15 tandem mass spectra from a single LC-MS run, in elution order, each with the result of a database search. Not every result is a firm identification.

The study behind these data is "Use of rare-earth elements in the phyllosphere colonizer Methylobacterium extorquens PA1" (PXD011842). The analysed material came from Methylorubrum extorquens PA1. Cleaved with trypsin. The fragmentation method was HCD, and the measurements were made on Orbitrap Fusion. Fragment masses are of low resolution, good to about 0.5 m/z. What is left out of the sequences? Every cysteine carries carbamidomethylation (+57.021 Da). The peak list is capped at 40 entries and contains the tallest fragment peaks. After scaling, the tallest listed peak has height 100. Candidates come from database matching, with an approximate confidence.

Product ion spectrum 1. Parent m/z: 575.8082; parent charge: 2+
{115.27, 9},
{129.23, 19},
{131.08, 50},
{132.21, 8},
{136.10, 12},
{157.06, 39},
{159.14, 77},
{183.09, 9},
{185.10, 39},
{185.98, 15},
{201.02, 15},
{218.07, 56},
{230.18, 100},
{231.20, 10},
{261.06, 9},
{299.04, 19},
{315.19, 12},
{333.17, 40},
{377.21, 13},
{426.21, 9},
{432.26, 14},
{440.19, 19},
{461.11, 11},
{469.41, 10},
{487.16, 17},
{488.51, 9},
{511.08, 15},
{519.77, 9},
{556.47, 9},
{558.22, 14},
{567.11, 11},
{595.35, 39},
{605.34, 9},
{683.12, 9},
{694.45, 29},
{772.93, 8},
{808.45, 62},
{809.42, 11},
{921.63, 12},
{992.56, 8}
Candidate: SAALNVYVN[+0.9840]AK
Certainty: firm
Alternative assignments: none
Peak annotations: 218.07 -> y2, 333.17 -> y3, 432.26 -> y4, 595.35 -> y5, 694.45 -> y6, 808.45 -> y7, 921.63 -> y8, 992.56 -> y9, 159.14 -> b2, 230.18 -> b3, 556.47 -> b6, 129.23 -> y1-H2O, 440.19 -> b5-NH3, 131.08 -> a2, 315.19 -> a4 or y3-H2O, 567.11 -> parent-H2O^2+, 136.10 -> imm Y, 809.42 -> y7 13C

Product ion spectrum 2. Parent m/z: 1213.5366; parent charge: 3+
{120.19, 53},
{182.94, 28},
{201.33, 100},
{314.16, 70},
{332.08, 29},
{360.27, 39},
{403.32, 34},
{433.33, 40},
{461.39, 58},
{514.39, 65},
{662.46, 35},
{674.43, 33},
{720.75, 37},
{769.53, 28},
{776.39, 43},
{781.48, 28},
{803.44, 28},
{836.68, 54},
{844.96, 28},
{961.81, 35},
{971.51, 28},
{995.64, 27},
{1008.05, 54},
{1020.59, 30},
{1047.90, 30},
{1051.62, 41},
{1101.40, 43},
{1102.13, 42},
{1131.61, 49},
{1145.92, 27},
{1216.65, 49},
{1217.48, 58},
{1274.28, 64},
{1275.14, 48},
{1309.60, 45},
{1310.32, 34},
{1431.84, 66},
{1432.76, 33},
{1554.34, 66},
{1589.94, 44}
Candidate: EALFAEDDEADAVTGGAATDEKPSESNNEAAADKAAG with an M+1 precursor
Certainty: good
Alternative assignments: none
Peak annotations: 674.43 -> y8, 803.44 -> y9, 844.96 -> y17^2+, 1131.61 -> y24^2+, 1216.65 -> y26^2+, 1274.28 -> y27^2+, 1309.60 -> y28^2+, 201.33 -> b2, 314.16 -> b3, 776.39 -> b7, 1020.59 -> b9, 461.39 -> y5 or b4, 514.39 -> b5-H2O or y6-H2O, 1431.84 -> y15 or y30^2+, 120.19 -> imm F

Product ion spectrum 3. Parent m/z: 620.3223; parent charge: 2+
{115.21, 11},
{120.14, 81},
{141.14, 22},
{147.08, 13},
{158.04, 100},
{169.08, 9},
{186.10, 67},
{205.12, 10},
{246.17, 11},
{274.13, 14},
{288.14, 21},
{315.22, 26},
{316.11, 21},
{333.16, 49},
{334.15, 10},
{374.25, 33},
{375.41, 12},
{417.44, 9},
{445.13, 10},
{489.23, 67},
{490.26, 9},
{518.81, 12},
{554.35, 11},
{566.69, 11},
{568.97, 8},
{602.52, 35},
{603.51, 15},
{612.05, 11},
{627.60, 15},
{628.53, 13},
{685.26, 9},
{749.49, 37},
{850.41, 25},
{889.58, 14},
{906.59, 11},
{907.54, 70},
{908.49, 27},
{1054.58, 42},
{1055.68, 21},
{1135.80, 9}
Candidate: NAFGTFLN[+0.9840]GAVK
Certainty: firm
Alternative assignments: none
Peak annotations: 147.08 -> y1, 246.17 -> y2, 374.25 -> y4, 489.23 -> y5, 602.52 -> y6, 749.49 -> y7, 850.41 -> y8, 907.54 -> y9, 1054.58 -> y10, 186.10 -> b2, 333.16 -> b3, 889.58 -> y9-H2O, 518.81 -> y10-H2O^2+, 554.35 -> y11-H2O^2+, 169.08 -> b2-NH3, 315.22 -> b3-H2O, 158.04 -> a2, 120.14 -> imm F, 490.26 -> y5 13C, 603.51 -> y6 13C, 908.49 -> y9 13C, 1055.68 -> y10 13C

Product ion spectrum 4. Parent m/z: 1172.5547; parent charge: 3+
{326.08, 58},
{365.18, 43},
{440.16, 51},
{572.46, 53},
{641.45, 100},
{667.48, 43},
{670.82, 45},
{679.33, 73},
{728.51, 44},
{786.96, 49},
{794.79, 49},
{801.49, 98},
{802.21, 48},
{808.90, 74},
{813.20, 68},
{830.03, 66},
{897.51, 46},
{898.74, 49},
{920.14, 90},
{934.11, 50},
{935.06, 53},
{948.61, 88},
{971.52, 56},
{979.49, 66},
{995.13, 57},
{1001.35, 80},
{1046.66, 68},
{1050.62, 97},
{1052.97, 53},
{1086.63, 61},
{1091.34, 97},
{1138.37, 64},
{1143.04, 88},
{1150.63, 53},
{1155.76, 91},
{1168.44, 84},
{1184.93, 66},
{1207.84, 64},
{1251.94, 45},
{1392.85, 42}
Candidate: TPGHPEYHFTTGVETTTGPLGQGVANSVGMAMGGR with an M+1 precursor
Certainty: tentative
Alternative assignments: none
Peak annotations: 679.33 -> y7, 979.49 -> y10, 1050.62 -> y11, 801.49 -> y17^2+, 830.03 -> y18^2+, 1091.34 -> b21^2+

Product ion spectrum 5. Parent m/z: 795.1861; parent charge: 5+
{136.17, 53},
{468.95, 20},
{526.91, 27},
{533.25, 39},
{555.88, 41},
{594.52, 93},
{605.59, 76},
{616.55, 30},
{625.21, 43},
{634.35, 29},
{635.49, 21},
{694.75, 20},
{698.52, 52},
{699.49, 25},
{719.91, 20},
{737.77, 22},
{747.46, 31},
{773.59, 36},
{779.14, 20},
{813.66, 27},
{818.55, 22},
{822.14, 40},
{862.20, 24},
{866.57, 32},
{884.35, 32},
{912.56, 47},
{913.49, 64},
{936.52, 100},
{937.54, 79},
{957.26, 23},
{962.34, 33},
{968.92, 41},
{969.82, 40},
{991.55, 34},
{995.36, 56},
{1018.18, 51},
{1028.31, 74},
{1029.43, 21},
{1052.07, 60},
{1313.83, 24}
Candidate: RPEGGNREITVWCSNDYLGMGQHPEVVAALTDTAAR with an M+1 precursor
Certainty: firm
Alternative assignments: none
Peak annotations: 533.25 -> y5, 634.35 -> y6, 747.46 -> y7, 1313.83 -> y13, 912.56 -> y18^2+, 968.92 -> y19^2+, 555.88 -> b10^2+, 605.59 -> b11^2+, 698.52 -> b12^2+, 822.14 -> b14^2+, 936.52 -> b16^2+, 1018.18 -> b17^2+, 962.34 -> b25^3+, 995.36 -> b26^3+, 1028.31 -> b27^3+, 1052.07 -> b28^3+, 694.75 -> y20-H2O^3+, 991.55 -> b9-H2O, 818.55 -> y8 or y16^2+, 136.17 -> imm Y

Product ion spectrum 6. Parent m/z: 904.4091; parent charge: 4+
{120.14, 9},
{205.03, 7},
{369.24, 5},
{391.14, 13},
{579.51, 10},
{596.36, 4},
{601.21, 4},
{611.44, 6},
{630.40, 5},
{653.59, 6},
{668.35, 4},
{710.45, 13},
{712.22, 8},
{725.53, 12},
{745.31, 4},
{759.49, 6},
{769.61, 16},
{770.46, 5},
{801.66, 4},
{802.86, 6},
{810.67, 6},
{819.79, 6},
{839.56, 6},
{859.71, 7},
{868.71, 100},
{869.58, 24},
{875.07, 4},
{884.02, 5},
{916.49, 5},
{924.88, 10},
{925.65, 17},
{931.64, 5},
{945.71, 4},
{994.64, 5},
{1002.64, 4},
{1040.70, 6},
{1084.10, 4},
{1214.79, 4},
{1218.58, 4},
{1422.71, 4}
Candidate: FGADPYHTGFQLDSTELPTN[+0.9840]GFTDYEGGNLGHR
Certainty: good
Alternative assignments: none
Peak annotations: 369.24 -> y3, 596.36 -> y5, 653.59 -> y6, 710.45 -> y7, 839.56 -> y8, 1002.64 -> y9, 1218.58 -> y11, 1422.71 -> y13, 769.61 -> y14^2+, 868.71 -> y16^2+, 924.88 -> y17^2+, 205.03 -> b2, 391.14 -> b4, 725.53 -> b13^2+, 884.02 -> b16^2+, 875.07 -> b16-H2O^2+, 931.64 -> b17-H2O^2+, 579.51 -> y16^3+ or y5-NH3, 120.14 -> imm F

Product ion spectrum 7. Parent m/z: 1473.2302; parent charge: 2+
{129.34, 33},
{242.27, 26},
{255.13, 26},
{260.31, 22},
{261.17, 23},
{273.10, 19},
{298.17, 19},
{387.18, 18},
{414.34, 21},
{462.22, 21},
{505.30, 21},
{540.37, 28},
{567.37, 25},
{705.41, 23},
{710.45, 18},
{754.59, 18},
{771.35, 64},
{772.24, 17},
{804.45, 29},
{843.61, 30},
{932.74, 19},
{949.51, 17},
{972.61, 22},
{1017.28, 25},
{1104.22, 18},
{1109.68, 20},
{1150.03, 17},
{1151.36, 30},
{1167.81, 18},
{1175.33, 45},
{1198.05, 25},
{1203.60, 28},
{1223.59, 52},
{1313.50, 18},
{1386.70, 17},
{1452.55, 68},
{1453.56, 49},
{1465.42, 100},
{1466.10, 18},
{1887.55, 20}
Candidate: [+43.0058]-TQLDGNVAALNAETGETVWKVENSDIK
Certainty: speculative
Alternative assignments: none
Peak annotations: 260.31 -> y2, 462.22 -> y4, 705.41 -> y6, 804.45 -> y7, 1017.28 -> y18^2+, 1223.59 -> y23^2+, 273.10 -> b2, 771.35 -> b7, 242.27 -> y2-H2O, 255.13 -> b2-H2O, 540.37 -> b5-H2O, 772.24 -> b7 13C

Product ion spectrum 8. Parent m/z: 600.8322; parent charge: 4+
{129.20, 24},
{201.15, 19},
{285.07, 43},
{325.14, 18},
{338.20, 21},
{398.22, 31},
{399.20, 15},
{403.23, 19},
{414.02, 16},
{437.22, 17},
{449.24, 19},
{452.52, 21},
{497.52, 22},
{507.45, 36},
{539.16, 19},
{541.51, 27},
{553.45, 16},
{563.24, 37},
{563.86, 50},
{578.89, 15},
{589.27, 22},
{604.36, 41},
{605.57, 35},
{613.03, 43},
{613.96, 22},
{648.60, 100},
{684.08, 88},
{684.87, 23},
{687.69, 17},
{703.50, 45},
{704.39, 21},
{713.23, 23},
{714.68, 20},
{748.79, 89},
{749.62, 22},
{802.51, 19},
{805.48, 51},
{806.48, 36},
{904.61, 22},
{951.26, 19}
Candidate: SLHVPEAAVEAAVLDALGDRPIR with an M+1 precursor
Certainty: firm
Alternative assignments: none
Peak annotations: 541.51 -> y4, 713.23 -> y6, 414.02 -> y7^2+, 449.24 -> y8^2+, 613.03 -> y11^2+, 648.60 -> y12^2+, 684.08 -> y13^2+, 748.79 -> y14^2+, 201.15 -> b2, 338.20 -> b3, 437.22 -> b4, 805.48 -> b8, 904.61 -> b9, 403.23 -> b8^2+ or y11-H2O^3+

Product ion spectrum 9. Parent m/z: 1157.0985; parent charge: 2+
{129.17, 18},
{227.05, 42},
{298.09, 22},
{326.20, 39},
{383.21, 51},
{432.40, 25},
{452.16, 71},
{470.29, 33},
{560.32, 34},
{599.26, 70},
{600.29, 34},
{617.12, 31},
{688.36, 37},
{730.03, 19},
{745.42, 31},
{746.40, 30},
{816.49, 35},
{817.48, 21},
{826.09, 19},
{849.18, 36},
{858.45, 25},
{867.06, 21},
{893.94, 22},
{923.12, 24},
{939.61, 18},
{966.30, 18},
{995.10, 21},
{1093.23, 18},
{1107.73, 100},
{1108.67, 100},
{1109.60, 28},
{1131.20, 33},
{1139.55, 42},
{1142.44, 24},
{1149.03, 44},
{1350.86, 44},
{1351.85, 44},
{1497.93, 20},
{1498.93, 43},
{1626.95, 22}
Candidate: [+27.9949]-TPVGSFAGAFGSVPAHELGATAIK
Certainty: good
Alternative assignments: none
Peak annotations: 432.40 -> y4, 560.32 -> y6, 939.61 -> y9, 1107.73 -> y11, 1350.86 -> y14, 1497.93 -> y15, 849.18 -> y18^2+, 966.30 -> y20^2+, 227.05 -> b2, 326.20 -> b3, 383.21 -> b4, 470.29 -> b5, 688.36 -> b7, 745.42 -> b8, 816.49 -> b9, 129.17 -> y1-H2O, 599.26 -> b6-H2O, 298.09 -> a3, 1149.03 -> parent-NH3^2+, 600.29 -> b6-H2O 13C, 817.48 -> b9 13C, 1351.85 -> y14 13C

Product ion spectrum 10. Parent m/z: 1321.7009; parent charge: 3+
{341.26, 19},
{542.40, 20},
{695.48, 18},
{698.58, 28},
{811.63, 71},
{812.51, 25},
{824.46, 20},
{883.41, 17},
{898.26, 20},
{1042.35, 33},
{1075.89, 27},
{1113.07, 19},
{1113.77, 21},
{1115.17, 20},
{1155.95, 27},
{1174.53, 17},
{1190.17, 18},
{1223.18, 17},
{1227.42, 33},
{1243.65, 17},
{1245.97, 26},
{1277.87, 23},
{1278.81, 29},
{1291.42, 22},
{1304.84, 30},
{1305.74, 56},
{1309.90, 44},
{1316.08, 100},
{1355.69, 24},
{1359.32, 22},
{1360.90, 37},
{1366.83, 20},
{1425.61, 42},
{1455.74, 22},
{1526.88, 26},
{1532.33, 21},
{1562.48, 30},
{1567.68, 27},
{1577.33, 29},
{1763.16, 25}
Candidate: AVAVVEELYKELGYRDNATTTALVLESGSAPPASVVNK with an M+1 precursor
Certainty: tentative
Alternative assignments: none
Peak annotations: 1113.77 -> y12, 1355.69 -> y14, 1309.90 -> y26^2+, 341.26 -> b4, 698.58 -> b7, 1360.90 -> b25^2+, 1425.61 -> b26^2+, 1245.97 -> b23-H2O^2+, 811.63 -> y8 or b8, 1567.68 -> b30-H2O^2+ or y30-H2O^2+

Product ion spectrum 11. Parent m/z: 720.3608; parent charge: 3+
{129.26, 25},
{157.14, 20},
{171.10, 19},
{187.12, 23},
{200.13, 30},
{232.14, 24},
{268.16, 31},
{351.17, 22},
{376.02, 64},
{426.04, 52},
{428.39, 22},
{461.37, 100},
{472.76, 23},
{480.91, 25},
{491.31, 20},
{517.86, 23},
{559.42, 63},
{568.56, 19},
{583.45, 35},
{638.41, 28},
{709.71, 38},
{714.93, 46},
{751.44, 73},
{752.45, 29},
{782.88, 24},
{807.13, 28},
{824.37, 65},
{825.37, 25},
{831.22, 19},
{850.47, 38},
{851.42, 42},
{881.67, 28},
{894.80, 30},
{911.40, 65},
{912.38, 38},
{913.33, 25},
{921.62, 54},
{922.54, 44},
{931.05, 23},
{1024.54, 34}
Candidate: [+43.0058]-VAHSAGNAVALTLSDAFCVGR
Certainty: tentative
Alternative assignments: none
Peak annotations: 232.14 -> y2, 491.31 -> y4, 638.41 -> y5, 709.71 -> y6, 824.37 -> y7, 911.40 -> y8, 1024.54 -> y9, 351.17 -> b3, 751.44 -> b8, 850.47 -> b9, 426.04 -> b9^2+, 921.62 -> b10, 461.37 -> b10^2+, 517.86 -> b11^2+, 568.56 -> b12^2+, 157.14 -> y1-H2O, 559.42 -> b12-H2O^2+, 752.45 -> b8 13C, 825.37 -> y7 13C, 912.38 -> y8 13C

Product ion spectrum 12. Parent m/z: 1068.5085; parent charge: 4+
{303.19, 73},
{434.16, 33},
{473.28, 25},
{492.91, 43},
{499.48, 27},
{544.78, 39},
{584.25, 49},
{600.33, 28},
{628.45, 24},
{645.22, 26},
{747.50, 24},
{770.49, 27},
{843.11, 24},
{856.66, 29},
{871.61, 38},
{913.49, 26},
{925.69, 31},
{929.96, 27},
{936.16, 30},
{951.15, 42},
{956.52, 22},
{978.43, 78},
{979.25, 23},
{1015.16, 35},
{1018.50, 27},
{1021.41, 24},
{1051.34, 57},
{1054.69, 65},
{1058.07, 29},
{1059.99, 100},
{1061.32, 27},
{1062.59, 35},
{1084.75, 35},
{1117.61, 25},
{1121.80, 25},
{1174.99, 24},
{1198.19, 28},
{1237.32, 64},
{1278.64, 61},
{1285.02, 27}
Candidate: LGDIQHTFPQGVQGPSFNDEFGDVYGNVYAFTADGLTHR with an M+1 precursor
Certainty: tentative
Alternative assignments: VPVTYYASFADGLFSKILGMCAVPGKMCMHEMMTIDAK with an M+1 precursor, speculative
Peak annotations (top candidate): 544.78 -> y10^2+, 843.11 -> y15^2+, 978.43 -> y18^2+, 1084.75 -> b20^2+, 747.50 -> b7-H2O

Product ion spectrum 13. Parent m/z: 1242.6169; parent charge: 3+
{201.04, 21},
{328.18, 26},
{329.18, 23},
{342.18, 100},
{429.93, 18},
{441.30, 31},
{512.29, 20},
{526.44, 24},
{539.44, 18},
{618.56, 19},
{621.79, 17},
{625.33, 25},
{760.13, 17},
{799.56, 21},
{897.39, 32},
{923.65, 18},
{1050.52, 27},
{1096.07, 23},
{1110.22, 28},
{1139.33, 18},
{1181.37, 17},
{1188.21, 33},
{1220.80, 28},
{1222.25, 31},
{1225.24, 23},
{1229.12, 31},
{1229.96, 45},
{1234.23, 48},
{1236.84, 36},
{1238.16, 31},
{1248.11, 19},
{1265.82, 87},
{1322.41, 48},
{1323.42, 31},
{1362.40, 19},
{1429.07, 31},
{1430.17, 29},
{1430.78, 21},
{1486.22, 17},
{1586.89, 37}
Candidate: LLDLVAEDAAALGCNAQIAHALTITECGSSADGQIR with an M+1 precursor
Certainty: tentative
Alternative assignments: none
Peak annotations: 1050.52 -> y10, 1265.82 -> y24^2+, 1322.41 -> y25^2+, 1429.07 -> y28^2+, 1486.22 -> y29^2+, 342.18 -> b3, 625.33 -> b6, 799.56 -> b16^2+

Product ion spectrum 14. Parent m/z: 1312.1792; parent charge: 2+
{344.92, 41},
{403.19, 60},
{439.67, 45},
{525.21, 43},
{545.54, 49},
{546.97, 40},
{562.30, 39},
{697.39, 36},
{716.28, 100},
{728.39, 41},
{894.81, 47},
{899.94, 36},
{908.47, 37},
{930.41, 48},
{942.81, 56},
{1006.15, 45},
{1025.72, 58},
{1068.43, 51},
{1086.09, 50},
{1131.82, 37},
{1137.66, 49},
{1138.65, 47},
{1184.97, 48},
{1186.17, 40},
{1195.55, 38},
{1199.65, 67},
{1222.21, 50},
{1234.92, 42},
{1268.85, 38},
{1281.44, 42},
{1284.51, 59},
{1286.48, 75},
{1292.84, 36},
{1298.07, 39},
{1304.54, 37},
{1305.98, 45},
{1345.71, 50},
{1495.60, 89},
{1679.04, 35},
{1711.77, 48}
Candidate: IFETLQAAADAPDAAPPDLVAAALDR with an M+1 precursor
Certainty: speculative
Alternative assignments: none
Peak annotations: 403.19 -> y3, 545.54 -> y5, 1137.66 -> y11, 1131.82 -> b11

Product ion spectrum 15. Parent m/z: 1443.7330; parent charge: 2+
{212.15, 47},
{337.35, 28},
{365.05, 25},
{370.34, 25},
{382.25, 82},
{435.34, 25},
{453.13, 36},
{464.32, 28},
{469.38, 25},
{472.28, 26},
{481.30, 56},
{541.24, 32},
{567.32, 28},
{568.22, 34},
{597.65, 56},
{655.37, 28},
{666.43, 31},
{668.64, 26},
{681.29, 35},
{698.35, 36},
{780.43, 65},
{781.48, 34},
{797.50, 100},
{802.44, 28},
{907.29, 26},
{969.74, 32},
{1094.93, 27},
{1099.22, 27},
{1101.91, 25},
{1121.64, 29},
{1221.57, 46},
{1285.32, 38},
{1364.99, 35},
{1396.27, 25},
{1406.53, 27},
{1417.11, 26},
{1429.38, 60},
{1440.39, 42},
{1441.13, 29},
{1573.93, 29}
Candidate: AMNPNGLVPTLEEDGFVLWESNAILR with an M+1 precursor
Certainty: tentative
Alternative assignments: none
Peak annotations: 472.28 -> y4, 802.44 -> y7, 1101.91 -> y9, 1094.93 -> y19^2+, 1285.32 -> y23^2+, 698.35 -> b7, 797.50 -> b8, 655.37 -> y6-H2O, 567.32 -> b6-H2O, 681.29 -> b7-NH3, 780.43 -> b8-NH3, 568.22 -> b6-NH3 or y5-H2O, 781.48 -> b8-NH3 13C